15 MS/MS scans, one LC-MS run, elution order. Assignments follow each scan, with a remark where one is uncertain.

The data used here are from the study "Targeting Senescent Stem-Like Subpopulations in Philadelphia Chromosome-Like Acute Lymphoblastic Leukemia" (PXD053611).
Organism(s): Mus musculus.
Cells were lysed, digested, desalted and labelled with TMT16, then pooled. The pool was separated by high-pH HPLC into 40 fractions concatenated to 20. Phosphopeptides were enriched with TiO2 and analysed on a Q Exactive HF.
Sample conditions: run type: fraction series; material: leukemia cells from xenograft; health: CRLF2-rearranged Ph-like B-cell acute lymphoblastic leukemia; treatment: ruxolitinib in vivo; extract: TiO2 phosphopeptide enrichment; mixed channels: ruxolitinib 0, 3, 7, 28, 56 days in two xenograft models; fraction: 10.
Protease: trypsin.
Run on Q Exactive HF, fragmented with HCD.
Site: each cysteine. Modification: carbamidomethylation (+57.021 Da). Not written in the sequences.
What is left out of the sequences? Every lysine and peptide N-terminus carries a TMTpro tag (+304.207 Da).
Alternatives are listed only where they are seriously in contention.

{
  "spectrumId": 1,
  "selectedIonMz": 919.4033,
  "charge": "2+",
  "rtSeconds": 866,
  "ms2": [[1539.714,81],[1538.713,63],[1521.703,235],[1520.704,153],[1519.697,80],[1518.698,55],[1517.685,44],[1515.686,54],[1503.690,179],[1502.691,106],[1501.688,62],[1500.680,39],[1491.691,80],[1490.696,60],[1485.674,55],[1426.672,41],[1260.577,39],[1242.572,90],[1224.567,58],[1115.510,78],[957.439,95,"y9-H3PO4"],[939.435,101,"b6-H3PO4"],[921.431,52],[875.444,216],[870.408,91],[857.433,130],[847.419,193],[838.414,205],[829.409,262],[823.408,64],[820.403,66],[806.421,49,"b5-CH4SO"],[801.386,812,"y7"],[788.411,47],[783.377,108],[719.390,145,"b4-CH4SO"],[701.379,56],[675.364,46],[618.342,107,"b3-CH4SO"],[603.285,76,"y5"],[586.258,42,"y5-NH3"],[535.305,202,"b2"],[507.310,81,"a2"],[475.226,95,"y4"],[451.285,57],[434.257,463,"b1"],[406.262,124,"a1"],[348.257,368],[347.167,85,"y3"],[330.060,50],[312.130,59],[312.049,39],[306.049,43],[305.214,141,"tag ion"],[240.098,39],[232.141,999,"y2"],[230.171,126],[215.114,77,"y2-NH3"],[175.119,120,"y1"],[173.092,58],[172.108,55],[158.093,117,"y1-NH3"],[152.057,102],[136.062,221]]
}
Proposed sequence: ETM(+15.99)TSS(+79.97)PTQQDGR (confidence 70%); else ETM(+15.99)TS(+79.97)SPTQQDGR (confidence 20%); else ETM(+15.99)T(+79.97)SSPTQQDGR (confidence 5%)
Source protein: Centrosome-associated protein CEP250 (Cep250, Q60952) | Species: Mus musculus

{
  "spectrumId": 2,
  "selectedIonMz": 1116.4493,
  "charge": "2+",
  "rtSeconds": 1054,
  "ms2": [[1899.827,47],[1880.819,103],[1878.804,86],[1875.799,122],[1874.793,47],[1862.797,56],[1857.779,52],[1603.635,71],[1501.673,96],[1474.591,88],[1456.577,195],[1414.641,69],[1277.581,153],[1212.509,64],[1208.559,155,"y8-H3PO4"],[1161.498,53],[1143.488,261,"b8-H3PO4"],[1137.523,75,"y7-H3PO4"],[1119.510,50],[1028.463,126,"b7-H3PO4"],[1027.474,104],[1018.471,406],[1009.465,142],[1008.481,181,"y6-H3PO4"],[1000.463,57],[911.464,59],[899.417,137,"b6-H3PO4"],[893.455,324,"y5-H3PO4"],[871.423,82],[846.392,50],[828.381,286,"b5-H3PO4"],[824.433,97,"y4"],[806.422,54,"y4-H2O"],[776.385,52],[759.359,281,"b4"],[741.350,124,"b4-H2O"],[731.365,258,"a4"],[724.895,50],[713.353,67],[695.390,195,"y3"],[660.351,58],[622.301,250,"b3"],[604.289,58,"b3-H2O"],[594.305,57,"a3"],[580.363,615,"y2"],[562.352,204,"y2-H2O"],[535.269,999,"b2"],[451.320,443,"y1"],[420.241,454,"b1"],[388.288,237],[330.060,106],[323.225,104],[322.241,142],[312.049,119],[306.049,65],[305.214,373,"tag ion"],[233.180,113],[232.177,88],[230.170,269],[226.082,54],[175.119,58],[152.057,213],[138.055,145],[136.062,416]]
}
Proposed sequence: DDSHS(+79.97)AEDS(+79.97)EDEK (confidence 99%)
Modifications: phosphorylation on S5 and phosphorylation on S9 | Formula: C71[13C]14H134N18[15N]4O43P2 | Source protein: Nuclear ubiquitous casein and cyclin-dependent kinase substrate 1 (Nucks1, Q80XU3) | Species: Mus musculus | Order taken from the database: S5-S9

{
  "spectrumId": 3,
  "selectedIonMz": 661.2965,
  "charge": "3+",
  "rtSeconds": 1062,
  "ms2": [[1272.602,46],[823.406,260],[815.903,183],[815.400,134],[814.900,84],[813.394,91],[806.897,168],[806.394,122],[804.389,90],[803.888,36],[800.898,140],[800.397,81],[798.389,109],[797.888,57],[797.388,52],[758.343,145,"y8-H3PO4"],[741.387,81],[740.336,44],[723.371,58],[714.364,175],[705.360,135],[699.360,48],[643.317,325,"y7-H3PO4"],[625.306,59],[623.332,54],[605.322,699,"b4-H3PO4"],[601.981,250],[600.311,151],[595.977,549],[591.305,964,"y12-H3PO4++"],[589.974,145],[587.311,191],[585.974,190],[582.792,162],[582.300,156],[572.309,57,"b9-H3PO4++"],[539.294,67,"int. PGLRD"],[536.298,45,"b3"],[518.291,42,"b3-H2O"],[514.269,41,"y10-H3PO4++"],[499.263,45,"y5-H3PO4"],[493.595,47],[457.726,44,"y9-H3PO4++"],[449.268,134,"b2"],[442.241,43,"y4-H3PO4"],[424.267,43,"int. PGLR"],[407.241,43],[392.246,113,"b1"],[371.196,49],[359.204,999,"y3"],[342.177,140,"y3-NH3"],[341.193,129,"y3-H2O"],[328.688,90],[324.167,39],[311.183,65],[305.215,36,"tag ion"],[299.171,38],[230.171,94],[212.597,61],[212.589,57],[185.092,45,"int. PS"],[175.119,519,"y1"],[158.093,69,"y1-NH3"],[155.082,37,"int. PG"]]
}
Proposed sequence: SGSS(+79.97)PGLRDGSGT(+79.97)PSR (confidence 95%)
Modifications: phosphorylation on S4 and phosphorylation on T13 | Formula: C67[13C]7H127N23[15N]2O34P2 | Source protein: Serine/arginine repetitive matrix protein 2 (Srrm2, Q8BTI8) | Species: Mus musculus | Order taken from the database: S4-T13, P14-S15

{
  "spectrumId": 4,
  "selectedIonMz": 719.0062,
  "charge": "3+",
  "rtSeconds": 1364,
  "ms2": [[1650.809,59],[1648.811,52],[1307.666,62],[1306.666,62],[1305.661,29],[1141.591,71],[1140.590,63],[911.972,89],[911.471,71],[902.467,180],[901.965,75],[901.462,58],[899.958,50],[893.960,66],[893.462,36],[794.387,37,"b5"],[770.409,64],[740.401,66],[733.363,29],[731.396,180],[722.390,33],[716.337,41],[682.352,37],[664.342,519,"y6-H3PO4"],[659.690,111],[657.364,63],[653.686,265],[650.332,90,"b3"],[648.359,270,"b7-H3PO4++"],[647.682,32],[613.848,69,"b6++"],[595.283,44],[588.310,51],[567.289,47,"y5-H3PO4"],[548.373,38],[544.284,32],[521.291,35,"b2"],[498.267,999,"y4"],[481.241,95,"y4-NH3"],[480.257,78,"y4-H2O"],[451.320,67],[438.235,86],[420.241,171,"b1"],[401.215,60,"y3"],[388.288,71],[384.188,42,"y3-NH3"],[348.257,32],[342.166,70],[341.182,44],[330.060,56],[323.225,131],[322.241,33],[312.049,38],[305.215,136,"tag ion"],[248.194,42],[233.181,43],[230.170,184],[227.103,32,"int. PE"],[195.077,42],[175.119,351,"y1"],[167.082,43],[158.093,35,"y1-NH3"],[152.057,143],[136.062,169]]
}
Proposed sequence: DTESGKS(+79.97)PS(+79.97)PPER (confidence 99%)
Modifications: phosphorylation on S7 and phosphorylation on S9 | Formula: C72[13C]14H143N19[15N]4O36P2 | Source protein: Chromosome alignment-maintaining phosphoprotein 1 (Champ1, Q8K327) | Species: Mus musculus | Order taken from the database: S4-G5, S7-S9, P11-E12

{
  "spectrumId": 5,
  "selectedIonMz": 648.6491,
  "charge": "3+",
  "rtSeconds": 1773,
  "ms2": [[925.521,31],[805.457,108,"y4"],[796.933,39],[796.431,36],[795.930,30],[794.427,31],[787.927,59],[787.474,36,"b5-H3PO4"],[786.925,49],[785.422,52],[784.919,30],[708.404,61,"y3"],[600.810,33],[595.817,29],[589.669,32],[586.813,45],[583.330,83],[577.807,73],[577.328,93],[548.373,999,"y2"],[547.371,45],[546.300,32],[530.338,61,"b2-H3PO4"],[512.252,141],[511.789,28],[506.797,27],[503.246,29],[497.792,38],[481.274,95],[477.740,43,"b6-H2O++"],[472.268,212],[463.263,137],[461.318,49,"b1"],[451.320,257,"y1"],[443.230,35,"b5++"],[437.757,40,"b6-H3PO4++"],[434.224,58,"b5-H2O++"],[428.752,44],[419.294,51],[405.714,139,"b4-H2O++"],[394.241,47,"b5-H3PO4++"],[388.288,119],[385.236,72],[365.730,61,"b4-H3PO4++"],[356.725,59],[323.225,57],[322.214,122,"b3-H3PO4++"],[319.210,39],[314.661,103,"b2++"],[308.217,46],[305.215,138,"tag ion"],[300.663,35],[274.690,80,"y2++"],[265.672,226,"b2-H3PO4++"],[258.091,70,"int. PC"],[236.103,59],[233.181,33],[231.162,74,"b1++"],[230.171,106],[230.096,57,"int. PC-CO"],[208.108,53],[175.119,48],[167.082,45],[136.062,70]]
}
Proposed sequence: RS(+79.97)LSGSS(+79.97)PCPK (confidence 60%); else RS(+79.97)LSGS(+79.97)SPCPK (confidence 35%)
Source protein: Serine/arginine repetitive matrix protein 2 (Srrm2, Q8BTI8) | Species: Mus musculus

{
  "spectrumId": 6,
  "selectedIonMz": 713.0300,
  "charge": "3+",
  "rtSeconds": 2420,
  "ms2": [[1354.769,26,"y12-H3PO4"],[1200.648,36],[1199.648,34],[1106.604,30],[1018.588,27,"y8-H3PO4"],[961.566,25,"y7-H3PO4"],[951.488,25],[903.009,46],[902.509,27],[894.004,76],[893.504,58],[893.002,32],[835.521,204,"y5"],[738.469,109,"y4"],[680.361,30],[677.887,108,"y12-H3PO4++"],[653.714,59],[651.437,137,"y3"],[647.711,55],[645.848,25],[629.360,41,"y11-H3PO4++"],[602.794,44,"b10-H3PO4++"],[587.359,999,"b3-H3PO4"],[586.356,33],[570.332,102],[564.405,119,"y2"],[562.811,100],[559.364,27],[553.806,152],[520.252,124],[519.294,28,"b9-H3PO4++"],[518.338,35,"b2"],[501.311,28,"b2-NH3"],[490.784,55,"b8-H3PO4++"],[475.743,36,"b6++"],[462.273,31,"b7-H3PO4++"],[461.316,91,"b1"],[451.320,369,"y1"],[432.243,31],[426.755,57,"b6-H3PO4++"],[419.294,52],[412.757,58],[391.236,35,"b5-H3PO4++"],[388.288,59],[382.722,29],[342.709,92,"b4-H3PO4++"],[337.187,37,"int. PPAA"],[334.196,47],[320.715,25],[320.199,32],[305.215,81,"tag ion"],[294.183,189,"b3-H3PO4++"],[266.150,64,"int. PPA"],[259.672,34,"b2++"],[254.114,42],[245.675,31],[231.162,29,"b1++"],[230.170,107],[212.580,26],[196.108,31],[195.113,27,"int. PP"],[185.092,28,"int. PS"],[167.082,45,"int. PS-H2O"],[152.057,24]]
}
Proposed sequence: RGS(+79.97)PPAAGGS(+79.97)PSSLK (confidence 99%)
Modifications: phosphorylation on S3 and phosphorylation on S10 | Formula: C73[13C]14H149N21[15N]4O32P2 | Source protein: Krueppel-like factor 3 (Klf3, Q60980) | Species: Mus musculus | Order taken from the database: S3-A6, A7-S10

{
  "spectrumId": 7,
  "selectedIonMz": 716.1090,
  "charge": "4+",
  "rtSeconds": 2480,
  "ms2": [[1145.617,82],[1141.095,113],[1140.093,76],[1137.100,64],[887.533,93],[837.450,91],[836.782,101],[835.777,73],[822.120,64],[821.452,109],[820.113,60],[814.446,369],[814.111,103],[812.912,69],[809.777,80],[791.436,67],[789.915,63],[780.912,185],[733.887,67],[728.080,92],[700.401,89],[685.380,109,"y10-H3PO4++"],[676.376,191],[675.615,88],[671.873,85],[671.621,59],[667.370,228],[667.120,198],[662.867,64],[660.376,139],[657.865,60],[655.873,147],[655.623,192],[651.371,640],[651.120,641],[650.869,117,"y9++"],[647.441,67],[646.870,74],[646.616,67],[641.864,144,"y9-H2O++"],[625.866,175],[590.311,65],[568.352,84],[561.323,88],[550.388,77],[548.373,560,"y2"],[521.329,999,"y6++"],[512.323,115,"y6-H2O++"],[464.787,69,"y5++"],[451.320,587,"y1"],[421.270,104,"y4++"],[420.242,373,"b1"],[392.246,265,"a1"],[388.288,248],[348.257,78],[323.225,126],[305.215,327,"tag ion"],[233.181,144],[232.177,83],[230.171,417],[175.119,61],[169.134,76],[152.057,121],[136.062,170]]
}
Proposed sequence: DM(+15.99)S(+79.97)LKDS(+79.97)GSDLSHRPK (confidence 45%); else DM(+15.99)SLKDS(+79.97)GS(+79.97)DLSHRPK (confidence 30%); else DM(+15.99)S(+79.97)LKDSGS(+79.97)DLSHRPK (confidence 20%)
Source protein: Histone acetyltransferase KAT7 (Kat7, Q5SVQ0) | Species: Mus musculus

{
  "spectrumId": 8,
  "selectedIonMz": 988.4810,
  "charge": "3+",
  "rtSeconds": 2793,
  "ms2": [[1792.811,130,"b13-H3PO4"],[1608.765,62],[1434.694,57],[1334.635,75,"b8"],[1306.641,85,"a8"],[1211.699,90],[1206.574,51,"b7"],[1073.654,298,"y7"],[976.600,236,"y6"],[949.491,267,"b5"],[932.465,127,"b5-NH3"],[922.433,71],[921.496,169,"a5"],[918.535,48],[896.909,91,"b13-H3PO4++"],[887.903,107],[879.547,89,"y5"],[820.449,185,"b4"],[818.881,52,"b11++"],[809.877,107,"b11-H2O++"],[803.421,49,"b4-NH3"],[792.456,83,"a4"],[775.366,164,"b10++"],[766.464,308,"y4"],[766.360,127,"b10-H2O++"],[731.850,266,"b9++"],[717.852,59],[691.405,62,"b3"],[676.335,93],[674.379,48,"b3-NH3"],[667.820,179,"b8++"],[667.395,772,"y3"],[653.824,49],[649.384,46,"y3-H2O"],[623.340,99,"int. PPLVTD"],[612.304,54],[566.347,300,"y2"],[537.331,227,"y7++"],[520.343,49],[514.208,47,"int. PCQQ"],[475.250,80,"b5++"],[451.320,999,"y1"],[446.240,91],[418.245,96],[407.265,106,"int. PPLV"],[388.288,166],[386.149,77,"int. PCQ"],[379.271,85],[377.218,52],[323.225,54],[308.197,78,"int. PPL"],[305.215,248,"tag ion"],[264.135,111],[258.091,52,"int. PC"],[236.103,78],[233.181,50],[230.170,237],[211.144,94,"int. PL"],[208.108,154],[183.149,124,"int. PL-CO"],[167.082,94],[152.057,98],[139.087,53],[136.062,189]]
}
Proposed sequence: TREEEPCQQSSSS(+79.97)PPLVTDK (confidence 70%); else TREEEPCQQS(+79.97)SSSPPLVTDK (confidence 15%); else TREEEPCQQSS(+79.97)SSPPLVTDK (confidence 10%); else TREEEPCQQSSS(+79.97)SPPLVTDK (confidence 5%)

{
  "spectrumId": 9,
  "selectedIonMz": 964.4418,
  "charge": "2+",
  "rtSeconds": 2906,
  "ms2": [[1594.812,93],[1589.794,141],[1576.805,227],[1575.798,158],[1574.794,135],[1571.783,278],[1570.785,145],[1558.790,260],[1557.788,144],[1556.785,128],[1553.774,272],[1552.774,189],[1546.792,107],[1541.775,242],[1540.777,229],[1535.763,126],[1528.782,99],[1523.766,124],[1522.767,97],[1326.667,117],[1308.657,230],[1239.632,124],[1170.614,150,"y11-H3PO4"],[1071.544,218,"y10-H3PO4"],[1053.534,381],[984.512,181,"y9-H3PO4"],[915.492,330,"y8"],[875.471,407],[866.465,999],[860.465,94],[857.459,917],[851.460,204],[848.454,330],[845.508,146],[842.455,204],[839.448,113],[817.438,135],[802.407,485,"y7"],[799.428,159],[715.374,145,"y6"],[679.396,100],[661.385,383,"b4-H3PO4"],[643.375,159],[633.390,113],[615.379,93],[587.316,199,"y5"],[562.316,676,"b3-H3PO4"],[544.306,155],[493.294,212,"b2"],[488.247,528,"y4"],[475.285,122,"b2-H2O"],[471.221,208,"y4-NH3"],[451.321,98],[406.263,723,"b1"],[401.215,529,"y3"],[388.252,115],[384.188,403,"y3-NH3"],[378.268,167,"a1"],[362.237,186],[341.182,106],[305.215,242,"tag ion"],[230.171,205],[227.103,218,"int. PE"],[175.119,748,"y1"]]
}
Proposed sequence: TSS(+79.97)VSS(+79.97)ISQVSPER (confidence 90%); else TSS(+79.97)VS(+79.97)SISQVSPER (confidence 5%)
Modifications: phosphorylation on S3 and phosphorylation on S6 | Formula: C67[13C]7H129N19[15N]2O34P2 | Source protein: Phosphatidylinositol 4-kinase alpha (Pi4ka, E9Q3L2) | Species: Mus musculus | Order taken from the database: S3-S6, P12-E13

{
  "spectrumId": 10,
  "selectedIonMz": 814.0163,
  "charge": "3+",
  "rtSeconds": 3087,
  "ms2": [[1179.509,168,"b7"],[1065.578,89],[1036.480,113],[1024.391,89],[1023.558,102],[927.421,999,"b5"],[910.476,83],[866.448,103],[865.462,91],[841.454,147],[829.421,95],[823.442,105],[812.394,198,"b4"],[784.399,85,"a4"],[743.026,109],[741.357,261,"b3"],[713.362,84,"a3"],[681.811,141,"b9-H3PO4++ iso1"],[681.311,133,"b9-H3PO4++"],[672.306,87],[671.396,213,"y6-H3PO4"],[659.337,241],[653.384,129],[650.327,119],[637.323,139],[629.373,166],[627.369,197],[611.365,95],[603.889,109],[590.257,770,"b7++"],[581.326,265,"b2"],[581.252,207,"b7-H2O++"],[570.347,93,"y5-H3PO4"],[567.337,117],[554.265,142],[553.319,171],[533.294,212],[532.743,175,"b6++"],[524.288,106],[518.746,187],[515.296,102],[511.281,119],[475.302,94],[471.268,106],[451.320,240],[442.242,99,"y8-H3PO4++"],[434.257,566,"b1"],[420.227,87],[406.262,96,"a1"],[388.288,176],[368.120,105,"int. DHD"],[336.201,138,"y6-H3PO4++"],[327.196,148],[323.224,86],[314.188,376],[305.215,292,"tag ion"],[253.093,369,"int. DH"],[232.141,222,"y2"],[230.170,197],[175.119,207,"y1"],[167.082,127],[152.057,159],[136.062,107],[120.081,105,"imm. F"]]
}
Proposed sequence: EFCADHDIS(+79.97)PDTS(+79.97)LRGR (confidence 90%); else EFCADHDIS(+79.97)PDT(+79.97)SLRGR (confidence 10%)
Modifications: phosphorylation on S9 and phosphorylation on S13 | Formula: C89[13C]7H153N27[15N]2O39P2S | Source protein: MKIAA3013 protein (Scaf11, Q6ZPE9) | Species: Mus musculus | Order taken from the database: I8-R15

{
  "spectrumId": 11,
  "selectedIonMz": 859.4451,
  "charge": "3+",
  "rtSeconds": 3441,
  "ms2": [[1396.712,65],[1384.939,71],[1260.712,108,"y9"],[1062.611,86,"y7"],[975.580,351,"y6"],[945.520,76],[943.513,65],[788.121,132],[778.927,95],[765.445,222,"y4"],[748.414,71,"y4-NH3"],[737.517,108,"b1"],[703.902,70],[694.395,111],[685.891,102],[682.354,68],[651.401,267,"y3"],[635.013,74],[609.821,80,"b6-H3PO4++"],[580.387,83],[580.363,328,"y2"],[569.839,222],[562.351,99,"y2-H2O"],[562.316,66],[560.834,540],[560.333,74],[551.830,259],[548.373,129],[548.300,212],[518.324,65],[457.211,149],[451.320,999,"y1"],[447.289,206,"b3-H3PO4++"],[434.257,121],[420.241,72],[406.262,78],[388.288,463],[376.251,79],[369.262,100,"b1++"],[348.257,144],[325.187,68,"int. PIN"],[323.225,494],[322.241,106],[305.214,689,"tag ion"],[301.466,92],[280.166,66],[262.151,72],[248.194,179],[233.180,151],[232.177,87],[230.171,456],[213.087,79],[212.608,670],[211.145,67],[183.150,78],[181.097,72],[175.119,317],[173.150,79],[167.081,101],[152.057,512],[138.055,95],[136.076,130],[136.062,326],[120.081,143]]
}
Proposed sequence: KSS(+79.97)TGS(+79.97)PTSPINAEK (confidence 65%); else KS(+79.97)STGS(+79.97)PTSPINAEK (confidence 20%); else KSS(+79.97)T(+79.97)GSPTSPINAEK (confidence 5%)

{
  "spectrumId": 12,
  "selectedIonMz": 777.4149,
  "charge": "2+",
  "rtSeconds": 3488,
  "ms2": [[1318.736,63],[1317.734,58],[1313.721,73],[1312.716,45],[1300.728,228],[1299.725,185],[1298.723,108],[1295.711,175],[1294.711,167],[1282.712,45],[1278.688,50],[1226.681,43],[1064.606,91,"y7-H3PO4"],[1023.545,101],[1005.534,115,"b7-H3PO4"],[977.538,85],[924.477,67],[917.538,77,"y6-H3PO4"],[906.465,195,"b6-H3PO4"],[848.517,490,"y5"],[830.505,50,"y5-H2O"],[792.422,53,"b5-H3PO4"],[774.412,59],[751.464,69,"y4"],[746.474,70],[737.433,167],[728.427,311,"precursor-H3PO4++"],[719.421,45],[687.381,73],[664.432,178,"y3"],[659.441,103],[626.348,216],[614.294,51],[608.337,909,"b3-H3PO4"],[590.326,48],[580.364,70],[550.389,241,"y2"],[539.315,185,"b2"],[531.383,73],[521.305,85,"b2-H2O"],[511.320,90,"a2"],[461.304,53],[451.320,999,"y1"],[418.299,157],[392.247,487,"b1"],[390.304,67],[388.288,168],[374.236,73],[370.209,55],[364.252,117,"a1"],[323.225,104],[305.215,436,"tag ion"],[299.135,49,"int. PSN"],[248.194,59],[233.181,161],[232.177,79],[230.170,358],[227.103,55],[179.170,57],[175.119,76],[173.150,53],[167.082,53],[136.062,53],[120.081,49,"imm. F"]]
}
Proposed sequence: SFS(+79.97)PSNVK (confidence 98%)
Modifications: phosphorylation on S3 | Formula: C54[13C]14H111N12[15N]4O22P | Source protein: IKAROS family zinc finger 1 (Ikzf1, Q5SWT9) | Species: Mus musculus | Order taken from the database: none

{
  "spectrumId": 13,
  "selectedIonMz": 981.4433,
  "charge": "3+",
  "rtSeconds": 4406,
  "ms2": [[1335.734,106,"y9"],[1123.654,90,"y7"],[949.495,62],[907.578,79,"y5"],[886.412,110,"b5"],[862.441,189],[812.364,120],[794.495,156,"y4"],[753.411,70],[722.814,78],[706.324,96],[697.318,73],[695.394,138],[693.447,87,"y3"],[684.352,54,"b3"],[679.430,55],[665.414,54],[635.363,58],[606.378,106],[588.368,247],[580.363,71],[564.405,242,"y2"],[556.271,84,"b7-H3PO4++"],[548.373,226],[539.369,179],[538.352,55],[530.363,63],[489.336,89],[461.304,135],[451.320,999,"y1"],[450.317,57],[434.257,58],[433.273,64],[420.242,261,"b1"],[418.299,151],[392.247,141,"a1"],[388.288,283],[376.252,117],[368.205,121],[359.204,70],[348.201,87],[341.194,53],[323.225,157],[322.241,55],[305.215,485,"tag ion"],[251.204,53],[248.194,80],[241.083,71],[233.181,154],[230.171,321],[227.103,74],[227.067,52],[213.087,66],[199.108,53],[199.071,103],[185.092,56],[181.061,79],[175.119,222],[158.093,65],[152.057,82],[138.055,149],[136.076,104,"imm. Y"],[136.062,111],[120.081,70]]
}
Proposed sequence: DTYSDRS(+79.97)GSSS(+79.97)PDSEITELK (confidence 55%); else DTYSDRS(+79.97)GSS(+79.97)SPDSEITELK (confidence 10%); else DTYSDRS(+79.97)GS(+79.97)SSPDSEITELK (confidence 10%); else DTYSDRSGSS(+79.97)S(+79.97)PDSEITELK (confidence 5%); else another sequence or form (confidence 20%)
Source protein: CTP synthase 1 (Ctps1, P70698) | Species: Mus musculus

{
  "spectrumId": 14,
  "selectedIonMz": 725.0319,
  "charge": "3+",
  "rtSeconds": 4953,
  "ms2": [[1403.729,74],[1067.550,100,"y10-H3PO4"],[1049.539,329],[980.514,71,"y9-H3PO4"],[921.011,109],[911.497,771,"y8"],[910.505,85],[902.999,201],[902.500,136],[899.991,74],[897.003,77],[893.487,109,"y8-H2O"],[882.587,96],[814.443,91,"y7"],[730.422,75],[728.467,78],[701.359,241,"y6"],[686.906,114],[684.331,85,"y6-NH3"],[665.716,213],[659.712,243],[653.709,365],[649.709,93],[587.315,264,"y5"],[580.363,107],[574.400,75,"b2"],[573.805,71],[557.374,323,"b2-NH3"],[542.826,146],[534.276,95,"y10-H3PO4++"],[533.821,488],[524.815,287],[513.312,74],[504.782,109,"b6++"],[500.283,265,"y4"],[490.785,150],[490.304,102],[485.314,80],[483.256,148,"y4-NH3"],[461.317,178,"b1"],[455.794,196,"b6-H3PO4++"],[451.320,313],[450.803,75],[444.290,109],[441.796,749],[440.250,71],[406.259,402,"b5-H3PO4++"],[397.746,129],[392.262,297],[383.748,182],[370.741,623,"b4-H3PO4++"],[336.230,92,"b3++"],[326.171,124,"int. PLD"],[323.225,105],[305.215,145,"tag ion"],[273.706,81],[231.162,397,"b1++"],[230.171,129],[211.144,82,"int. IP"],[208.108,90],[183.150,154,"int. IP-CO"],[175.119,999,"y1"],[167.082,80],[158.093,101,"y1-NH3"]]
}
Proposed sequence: RIPS(+79.97)AVSS(+79.97)PLNSPLDR (confidence 90%); else RIPS(+79.97)AVS(+79.97)SPLNSPLDR (confidence 5%)
Modifications: phosphorylation on S4 and phosphorylation on S8 | Formula: C81[13C]7H152N24[15N]2O33P2 | Source protein: Nuclear pore complex protein Nup153 (Nup153, E9Q3G8) | Species: Mus musculus | Order taken from the database: S4-V6, S7-S8, P13-D15

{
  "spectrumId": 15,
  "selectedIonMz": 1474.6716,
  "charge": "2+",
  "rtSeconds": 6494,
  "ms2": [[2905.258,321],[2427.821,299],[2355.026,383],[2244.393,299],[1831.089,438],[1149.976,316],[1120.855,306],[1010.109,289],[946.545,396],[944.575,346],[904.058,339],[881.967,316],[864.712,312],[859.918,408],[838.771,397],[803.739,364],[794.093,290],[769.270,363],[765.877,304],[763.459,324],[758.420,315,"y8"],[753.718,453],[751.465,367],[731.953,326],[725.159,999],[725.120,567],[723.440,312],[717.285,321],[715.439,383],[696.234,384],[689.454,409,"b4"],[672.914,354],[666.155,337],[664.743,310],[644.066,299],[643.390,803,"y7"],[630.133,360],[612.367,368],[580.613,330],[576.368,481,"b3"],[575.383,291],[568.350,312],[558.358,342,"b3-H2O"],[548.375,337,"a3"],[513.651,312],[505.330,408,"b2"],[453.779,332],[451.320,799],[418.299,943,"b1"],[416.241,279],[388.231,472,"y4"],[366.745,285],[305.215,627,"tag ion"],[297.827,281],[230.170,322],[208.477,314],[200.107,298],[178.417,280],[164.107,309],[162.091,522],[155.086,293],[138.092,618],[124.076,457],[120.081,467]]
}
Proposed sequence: LSAIT(+79.97)M(+15.99)ALQY(+79.97)GSESEEDAALAAAR (confidence 25%); else LSAIT(+79.97)M(+15.99)ALQYGSES(+79.97)EEDAALAAAR (confidence 20%); else LSAIT(+79.97)M(+15.99)ALQYGS(+79.97)ESEEDAALAAAR (confidence 20%); else LSAITM(+15.99)ALQYGS(+79.97)ES(+79.97)EEDAALAAAR (confidence 10%); else another sequence or form (confidence 25%)